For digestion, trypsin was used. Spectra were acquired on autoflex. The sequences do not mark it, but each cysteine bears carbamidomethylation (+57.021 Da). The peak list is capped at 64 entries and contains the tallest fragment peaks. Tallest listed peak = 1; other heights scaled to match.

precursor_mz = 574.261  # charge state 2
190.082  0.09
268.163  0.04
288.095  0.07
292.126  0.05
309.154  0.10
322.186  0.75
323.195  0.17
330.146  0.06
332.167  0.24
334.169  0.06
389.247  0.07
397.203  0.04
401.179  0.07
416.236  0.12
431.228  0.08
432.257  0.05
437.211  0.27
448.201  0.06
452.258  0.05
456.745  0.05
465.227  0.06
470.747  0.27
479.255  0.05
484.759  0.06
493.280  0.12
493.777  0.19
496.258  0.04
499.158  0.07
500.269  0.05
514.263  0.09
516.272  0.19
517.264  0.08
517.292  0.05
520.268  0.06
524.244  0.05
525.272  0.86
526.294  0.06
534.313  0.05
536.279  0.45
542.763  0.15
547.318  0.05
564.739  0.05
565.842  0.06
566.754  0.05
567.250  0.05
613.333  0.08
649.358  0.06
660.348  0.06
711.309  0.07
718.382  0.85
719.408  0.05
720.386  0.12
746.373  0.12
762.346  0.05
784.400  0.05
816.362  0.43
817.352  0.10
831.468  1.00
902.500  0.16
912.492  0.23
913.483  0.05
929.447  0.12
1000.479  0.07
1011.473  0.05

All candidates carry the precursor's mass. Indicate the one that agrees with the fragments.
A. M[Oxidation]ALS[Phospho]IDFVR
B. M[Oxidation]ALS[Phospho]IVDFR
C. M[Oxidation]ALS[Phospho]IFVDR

B - M[Oxidation]ALS[Phospho]IVDFR.

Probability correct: 99%
Ions assigned: y2 322.186; y3 437.211; y4 536.279; y5 649.358; y6 816.362; y7 929.447; y7(2+) 465.227; y8 1000.479; b4 499.158; b6 711.309; y6-H3PO4 718.382; y7-H3PO4 831.468; y7-H3PO4(2+) 416.236; y8-H3PO4 902.500; b3-CH4SO 268.163; b4-H3PO4 401.179; b5-H3PO4 514.263; b6-H3PO4 613.333; precursor-H3PO4(2+) 525.272